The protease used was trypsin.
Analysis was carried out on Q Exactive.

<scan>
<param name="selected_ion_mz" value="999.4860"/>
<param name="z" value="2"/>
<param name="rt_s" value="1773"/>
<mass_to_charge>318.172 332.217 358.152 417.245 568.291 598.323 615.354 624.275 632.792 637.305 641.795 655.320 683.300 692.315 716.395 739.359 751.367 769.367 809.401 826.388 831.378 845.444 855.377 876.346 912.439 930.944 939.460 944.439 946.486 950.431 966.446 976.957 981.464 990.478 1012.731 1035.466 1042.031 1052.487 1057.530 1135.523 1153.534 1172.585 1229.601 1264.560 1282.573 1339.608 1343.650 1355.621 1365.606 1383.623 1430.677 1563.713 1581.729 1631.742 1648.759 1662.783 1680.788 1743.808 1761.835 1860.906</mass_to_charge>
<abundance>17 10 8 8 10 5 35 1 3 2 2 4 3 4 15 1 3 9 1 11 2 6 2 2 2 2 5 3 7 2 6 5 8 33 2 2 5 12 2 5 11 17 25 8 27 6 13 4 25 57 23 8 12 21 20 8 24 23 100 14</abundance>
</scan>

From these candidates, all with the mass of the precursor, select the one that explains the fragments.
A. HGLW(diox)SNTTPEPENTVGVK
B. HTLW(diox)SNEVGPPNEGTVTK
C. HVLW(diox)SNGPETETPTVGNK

Chosen: C (HVLW(diox)SNGPETETPTVGNK). The b and y ion matches total 2 for A, 4 for B and 25 for C.

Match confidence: high, 90%
Labelled peaks: 417.245 (y4); 615.354 (y6); 716.395 (y7); 845.444 (y8); 946.486 (y9); 1172.585 (y11); 1229.601 (y12); 1343.650 (y13); 1430.677 (y14); 1648.759 (y15); 1761.835 (y16); 1860.906 (y17); 930.944 (y17^2); 568.291 (b4); 655.320 (b5); 769.367 (b6); 826.388 (b7); 1052.487 (b9); 1153.534 (b10); 1282.573 (b11); 641.795 (b11^2); 1383.623 (b12); 692.315 (b12^2); 1581.729 (b14); 1680.788 (b15); 598.323 (y6-NH3); 1057.530 (y10-H2O); 1631.742 (y15-NH3); 1743.808 (y16-H2O); 637.305 (b5-H2O); 751.367 (b6-H2O); 1035.466 (b9-NH3); 1135.523 (b10-H2O); 1264.560 (b11-H2O); 632.792 (b11-H2O^2); 1365.606 (b12-H2O); 683.300 (b12-H2O^2); 1563.713 (b14-H2O); 1662.783 (b15-H2O); 1355.621 (a12); 990.478 (precursor-H2O^2)